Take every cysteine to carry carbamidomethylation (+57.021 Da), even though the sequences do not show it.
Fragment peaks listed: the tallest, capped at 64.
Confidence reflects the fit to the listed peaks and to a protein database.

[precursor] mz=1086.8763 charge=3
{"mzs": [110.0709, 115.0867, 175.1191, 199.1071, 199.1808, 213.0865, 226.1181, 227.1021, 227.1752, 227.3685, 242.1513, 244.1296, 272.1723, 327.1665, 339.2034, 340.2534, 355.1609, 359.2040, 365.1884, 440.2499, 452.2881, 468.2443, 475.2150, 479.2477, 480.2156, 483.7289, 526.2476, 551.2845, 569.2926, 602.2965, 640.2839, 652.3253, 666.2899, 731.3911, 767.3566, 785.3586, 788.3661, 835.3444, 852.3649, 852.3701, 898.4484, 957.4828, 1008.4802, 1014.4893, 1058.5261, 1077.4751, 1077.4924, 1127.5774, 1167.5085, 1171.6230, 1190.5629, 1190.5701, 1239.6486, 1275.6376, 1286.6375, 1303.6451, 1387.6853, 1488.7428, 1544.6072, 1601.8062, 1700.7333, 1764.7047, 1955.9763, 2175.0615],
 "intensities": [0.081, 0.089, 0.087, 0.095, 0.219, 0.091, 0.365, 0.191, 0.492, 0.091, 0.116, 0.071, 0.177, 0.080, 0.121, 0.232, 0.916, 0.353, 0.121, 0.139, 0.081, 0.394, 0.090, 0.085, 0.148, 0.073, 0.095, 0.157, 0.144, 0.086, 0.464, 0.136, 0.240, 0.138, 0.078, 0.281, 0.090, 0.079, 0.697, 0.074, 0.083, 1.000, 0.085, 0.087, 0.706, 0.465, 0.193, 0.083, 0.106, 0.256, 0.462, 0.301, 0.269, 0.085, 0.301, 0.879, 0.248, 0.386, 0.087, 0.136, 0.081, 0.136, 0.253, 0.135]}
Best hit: M[Oxidation]QHLNPDPQLIPEQITTDITPECLVSPR - 0.99
PTMs: oxidation on M1; Elemental formula: C140H228N38O47S2; Precursor error: +0.3 ppm; Matched intensity: 78%; Bonds covered: 18 of 27; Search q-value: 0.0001; Measured neutral mass: 3257.607 Da; Order not fixed by the main ion series: M1-L4, P6-D7, P12-Q14, P21-E22, C23-V25
Peak identities: 175.1191 (y1) | 272.1723 (y2) | 359.2040 (y3) | 731.3911 (y6) | 957.4828 (y8) | 479.2477 (y8++) | 1058.5261 (y9) | 1171.6230 (y10) | 1286.6375 (y11) | 1387.6853 (y12) | 1488.7428 (y13) | 1601.8062 (y14) | 1955.9763 (y17) | 526.2476 (b4) | 640.2839 (b5) | 852.3649 (b7) | 475.2150 (b8++) | 1077.4751 (b9) | 1190.5629 (b10) | 1303.6451 (b11) | 652.3253 (b11++) | 788.3661 (b7-CH4SO) | 835.3444 (b7-NH3) | 1239.6486 (b11-CH4SO) | 199.1071 (TP internal) | 199.1808 (LI-CO internal) | 213.0865 (PD internal) | 226.1181 (PQ internal) | 227.1021 (PE internal) | 227.1752 (LI internal) | 242.1513 (QL internal) | 339.2034 (PQL internal) | 355.1609 (PEQ internal) | 452.2881 (PQLI internal) | 468.2443 (IPEQ internal) | 551.2845 (PDPQL internal) | 569.2926 (PEQIT internal) | 110.0709 (Imm-H)

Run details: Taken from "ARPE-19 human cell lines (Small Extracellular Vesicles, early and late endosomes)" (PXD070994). Source species: Homo sapiens. The sample: strain: ARPE-19; material: small extracellular vesicles. The protease used was trypsin. Instrument: Q Exactive HF.